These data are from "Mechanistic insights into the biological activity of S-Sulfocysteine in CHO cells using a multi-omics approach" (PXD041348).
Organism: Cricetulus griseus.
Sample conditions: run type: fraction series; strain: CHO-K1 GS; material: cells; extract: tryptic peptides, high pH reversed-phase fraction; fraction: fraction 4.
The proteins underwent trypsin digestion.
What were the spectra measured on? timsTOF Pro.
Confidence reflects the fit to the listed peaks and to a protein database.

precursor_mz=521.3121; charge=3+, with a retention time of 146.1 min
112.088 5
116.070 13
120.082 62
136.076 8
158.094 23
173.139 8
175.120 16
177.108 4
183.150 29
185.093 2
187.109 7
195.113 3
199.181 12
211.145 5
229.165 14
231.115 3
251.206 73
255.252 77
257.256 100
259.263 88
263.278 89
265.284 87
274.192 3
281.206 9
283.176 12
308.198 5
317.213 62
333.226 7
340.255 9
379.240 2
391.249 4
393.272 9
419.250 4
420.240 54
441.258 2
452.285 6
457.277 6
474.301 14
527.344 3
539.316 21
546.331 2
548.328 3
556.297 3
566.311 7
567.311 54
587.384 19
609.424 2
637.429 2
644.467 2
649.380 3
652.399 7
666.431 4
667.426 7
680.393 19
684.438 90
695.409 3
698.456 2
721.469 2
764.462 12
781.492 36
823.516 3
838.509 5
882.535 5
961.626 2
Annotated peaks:
175.12,y(1) +R
474.30,y(4) +LSV
587.38,y(5) +L
684.44,y(6) +P
781.49,y(7) +P
391.25,y(7)²⁺
882.54,y(8) +T
420.24,b(1) +[+304.2071]-D
567.31,b(2) +F
680.39,b(3) +L
158.09,y(1)-NH3
457.28,y(4)-NH3
666.43,y(6)-H2O
764.46,y(7)-NH3
539.32,a(2)
652.40,a(3)
308.20,internal-PPL
112.09,Imm-R-NH3
120.08,Imm-F
Best match: [+304.2071]-DFLTPPLLSVR (confidence 99%)
Modifications: a TMTpro tag on the N-terminus
Elemental formula: C67[13C]7H121N15[15N]2O19
Error: -3.5 ppm
Intensity explained: 36%
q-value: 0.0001